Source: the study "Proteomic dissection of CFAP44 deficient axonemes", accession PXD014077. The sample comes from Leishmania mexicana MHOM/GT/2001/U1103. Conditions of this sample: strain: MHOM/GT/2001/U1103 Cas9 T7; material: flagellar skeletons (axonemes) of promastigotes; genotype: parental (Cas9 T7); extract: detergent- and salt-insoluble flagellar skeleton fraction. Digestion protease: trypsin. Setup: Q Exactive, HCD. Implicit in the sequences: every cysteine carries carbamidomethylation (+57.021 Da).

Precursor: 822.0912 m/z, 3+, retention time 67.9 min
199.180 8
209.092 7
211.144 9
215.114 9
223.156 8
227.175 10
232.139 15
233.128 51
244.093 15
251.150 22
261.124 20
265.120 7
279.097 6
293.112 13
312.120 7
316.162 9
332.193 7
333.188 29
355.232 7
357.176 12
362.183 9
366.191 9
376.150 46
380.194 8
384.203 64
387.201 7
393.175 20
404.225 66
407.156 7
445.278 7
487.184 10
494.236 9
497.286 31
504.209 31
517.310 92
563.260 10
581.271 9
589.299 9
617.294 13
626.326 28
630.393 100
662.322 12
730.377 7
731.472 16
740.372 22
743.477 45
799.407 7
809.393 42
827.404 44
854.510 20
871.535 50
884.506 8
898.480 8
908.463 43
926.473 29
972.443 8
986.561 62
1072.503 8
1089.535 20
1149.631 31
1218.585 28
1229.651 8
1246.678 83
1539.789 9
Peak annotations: y2+ +GR at 232.14, y3+ +T at 333.19, y4+ +A at 404.23, y5+ +L at 517.31, y6+ +L at 630.39, y7+ +L at 743.48, y8+ +Q at 871.54, y9+ +D at 986.56, y10+ +Y at 1149.63, y11+ +P at 1246.68, b3+ +FVH at 384.20, b4+ +L at 497.29, b5+ +E at 626.33, b6+ +N at 740.37, b7+ +S at 827.40, b8+ +V at 926.47, b9+ +Y at 1089.54, b10+ +E at 1218.59, y2-NH3+ at 215.11, y3-NH3+ at 316.16, y4-NH3+ at 387.20, y8-NH3+ at 854.51, y11-NH3+ at 1229.65, b3-H2O+ at 366.19, b7-H2O+ at 809.39, b8-H2O+ at 908.46, b9-NH3+ at 1072.50, a7+ at 799.41, a8+ at 898.48, internal LL-CO at 199.18, internal HL-CO at 223.16, internal LL at 227.18, internal PY-CO at 233.13, internal EN at 244.09, internal HL at 251.15, internal PY at 261.12, internal YE-CO at 265.12, internal YD at 279.10, internal YE at 293.11, internal QLL at 355.23, internal LEN at 357.18, internal HLE-H2O at 362.18, internal PYD at 376.15, internal HLE at 380.19, internal YDQ at 407.16, internal HLEN at 494.24, internal PYDQ at 504.21, internal PYDQL at 617.29, internal PYDQLL at 730.38
Call: FVHLENSVYEPYDQLLLATGR
Reliability: 0.99
Not ruled out: n/a
PTMs: none | Chemical formula: C113H170N28O34 | Protein match: Cilia- and flagella-associated protein 61 N-terminal domain-containing protein (LMXM_26_0650, E9AY44) | Location: 870-890 | Protein's organism: Leishmania mexicana | Observed mass: 2463.252 Da | Order not fixed by the main ion series: F1-H3, G20-R21